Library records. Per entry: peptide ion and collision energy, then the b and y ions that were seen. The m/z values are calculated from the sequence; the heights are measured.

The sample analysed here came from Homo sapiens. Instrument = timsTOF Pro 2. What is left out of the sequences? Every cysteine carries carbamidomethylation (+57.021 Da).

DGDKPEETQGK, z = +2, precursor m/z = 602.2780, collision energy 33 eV
'562.283': 1.00 (y5)
'332.193': 0.62 (y3)
'642.273': 0.53 (b6)
'788.378': 0.48 (y7)
'771.316': 0.43 (b7)
'691.326': 0.38 (y6)
'1000.422': 0.34 (b9)
'433.241': 0.20 (y4)

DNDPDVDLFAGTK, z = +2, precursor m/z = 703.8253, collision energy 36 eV
'1062.547': 1.00 (y10)
'248.160': 0.97 (y2)
'751.398': 0.96 (y7)
'376.219': 0.90 (y4)
'850.467': 0.69 (y8)
'345.104': 0.67 (b3)
'1177.573': 0.60 (y11)
'523.287': 0.59 (y5)
'636.372': 0.38 (y6)
'230.077': 0.27 (b2)
'965.494': 0.21 (y9)

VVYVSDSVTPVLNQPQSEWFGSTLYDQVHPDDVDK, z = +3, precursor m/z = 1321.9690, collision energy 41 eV
'1507.712': 1.00 (y26(2+))
'844.892': 0.99 (y15(2+))
'816.381': 0.79 (y14(2+))
'1558.236': 0.78 (y27(2+))
'1651.286': 0.60 (y29(2+))
'1232.059': 0.59 (y21(2+))
'849.435': 0.56 (b8)
'950.483': 0.48 (b9)
'750.367': 0.42 (b7)
'461.276': 0.31 (b4)
'688.315': 0.10 (y6)

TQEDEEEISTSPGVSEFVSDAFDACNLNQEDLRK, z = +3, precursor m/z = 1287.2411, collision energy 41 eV
'474.183': 1.00 (b4)
'1289.627': 0.84 (y10)
'948.431': 0.82 (y16(2+))
'1061.427': 0.80 (b9)
'1306.108': 0.77 (y23(2+))
'974.395': 0.73 (b8)
'1443.664': 0.72 (y26(2+))
'1179.537': 0.70 (y20(2+))
'1349.624': 0.65 (y24(2+))
'732.268': 0.59 (b6)
'1249.507': 0.49 (b11)
'861.311': 0.14 (b7)

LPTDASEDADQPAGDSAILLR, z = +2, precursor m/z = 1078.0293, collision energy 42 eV
'672.440': 1.00 (y6)
'787.467': 0.82 (y7)
'514.371': 0.79 (y4)
'1012.579': 0.78 (y10)
'288.203': 0.76 (y2)
'1143.480': 0.54 (b11)
'714.330': 0.31 (b7)

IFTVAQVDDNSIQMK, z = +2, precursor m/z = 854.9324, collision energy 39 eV
'1448.705': 1.00 (y13)
'606.328': 0.96 (y5)
'519.296': 0.95 (y4)
'1177.552': 0.87 (y10)
'532.313': 0.82 (b5)
'759.440': 0.80 (b7)
'660.372': 0.77 (b6)
'261.160': 0.65 (b2)
'406.212': 0.64 (y3)
'362.207': 0.61 (b3)
'1347.657': 0.57 (y12)
'950.425': 0.55 (y8)
'835.398': 0.53 (y7)
'1595.773': 0.52 (y14)
'720.371': 0.49 (y6)
'1049.493': 0.47 (y9)
'1248.589': 0.43 (y11)
'461.276': 0.12 (b4)

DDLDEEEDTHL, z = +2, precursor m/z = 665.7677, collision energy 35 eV
'370.208': 1.00 (y3)
'614.278': 0.82 (y5)
'987.390': 0.76 (y8)
'485.235': 0.72 (y4)
'872.363': 0.56 (y7)
'1062.375': 0.51 (b9)
'269.161': 0.46 (y2)
'743.321': 0.43 (y6)

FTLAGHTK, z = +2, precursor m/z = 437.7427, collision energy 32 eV
'513.278': 1.00 (y5)
'249.123': 0.70 (b2)
'727.410': 0.69 (y7)
'385.219': 0.61 (y3)
'626.362': 0.57 (y6)
'728.373': 0.37 (b7)
'442.241': 0.28 (y4)
'248.160': 0.26 (y2)